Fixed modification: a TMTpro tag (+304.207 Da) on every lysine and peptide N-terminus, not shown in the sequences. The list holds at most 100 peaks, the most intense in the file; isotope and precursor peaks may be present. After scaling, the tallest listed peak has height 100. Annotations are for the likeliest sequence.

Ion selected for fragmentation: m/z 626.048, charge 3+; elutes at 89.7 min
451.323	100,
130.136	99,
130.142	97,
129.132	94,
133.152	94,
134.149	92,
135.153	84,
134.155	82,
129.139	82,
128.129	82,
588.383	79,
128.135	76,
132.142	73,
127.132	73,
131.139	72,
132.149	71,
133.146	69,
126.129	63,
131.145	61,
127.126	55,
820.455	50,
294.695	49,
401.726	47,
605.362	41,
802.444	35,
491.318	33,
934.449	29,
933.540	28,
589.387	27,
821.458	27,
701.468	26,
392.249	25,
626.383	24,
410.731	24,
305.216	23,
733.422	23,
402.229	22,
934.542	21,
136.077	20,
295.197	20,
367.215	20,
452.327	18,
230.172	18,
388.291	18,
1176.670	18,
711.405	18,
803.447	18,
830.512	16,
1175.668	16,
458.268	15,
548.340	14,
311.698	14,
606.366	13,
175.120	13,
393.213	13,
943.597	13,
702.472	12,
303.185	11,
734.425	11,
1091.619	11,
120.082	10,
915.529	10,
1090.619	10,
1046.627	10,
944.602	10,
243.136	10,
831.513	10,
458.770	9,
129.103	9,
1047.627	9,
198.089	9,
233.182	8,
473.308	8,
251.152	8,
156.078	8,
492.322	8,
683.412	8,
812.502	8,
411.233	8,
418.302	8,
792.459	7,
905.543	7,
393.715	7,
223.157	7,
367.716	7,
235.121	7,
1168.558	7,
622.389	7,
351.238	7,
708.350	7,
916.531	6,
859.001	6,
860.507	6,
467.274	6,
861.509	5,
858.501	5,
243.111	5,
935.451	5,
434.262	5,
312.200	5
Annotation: reporter ion 126.129 | reporter ion 127.126 | reporter ion 127.132 | reporter ion 128.129 | reporter ion 128.135 | reporter ion 129.132 | reporter ion 129.139 | reporter ion 130.136 | reporter ion 130.142 | reporter ion 131.139 | reporter ion 131.145 | reporter ion 132.142 | reporter ion 132.149 | reporter ion 133.146 | reporter ion 133.152 | reporter ion 134.149 | reporter ion 134.155 | reporter ion 135.153 | int LH-CO 223.157 | int NQ 243.111 | int LE 243.136 | int LH 251.152 | y2++ 294.695 | y2++ M+1 295.197 | whole tag 305.216 | y3++ 351.238 | b1 392.249 | y1 451.323 | y1 M+1 452.327 | b2-H2O 473.308 | b2 491.318 | b2 M+1 492.322 | y2 588.383 | y2 M+1 589.387 | b3 605.362 | b3 M+1 606.366 | y3 701.468 | y3 M+1 702.472 | b4 733.422 | b4 M+1 734.425 | a5 792.459 | b5-H2O 802.444 | b5-H2O M+1 803.447 | y4-H2O 812.502 | b5 820.455 | b5 M+1 821.458 | y4 830.512 | y4 M+1 831.513 | a6 905.543 | b6-H2O 915.529 | b6-H2O M+1 916.531 | b6 933.540 | b6 M+1 934.542 | y5 943.597 | y5 M+1 944.602 | b7 1046.627 | b7 M+1 1047.627 | b8 1175.668 | b8 M+1 1176.670
Call: SVNQSLLELHK
Conf.: secure
Share of listed intensity explained: 82%
Cleavages seen: 10 of 10
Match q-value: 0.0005
Neutral mass: 1875.122 Da
Residues the ladder does not order: none

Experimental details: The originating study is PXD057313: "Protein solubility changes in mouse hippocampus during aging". Sample organism: Mus musculus. The sample: run type: fraction series; material: hippocampus; fraction: 9. Enzyme used for proteolysis: trypsin. MS/MS on Orbitrap Exploris 480, fragmentation by HCD.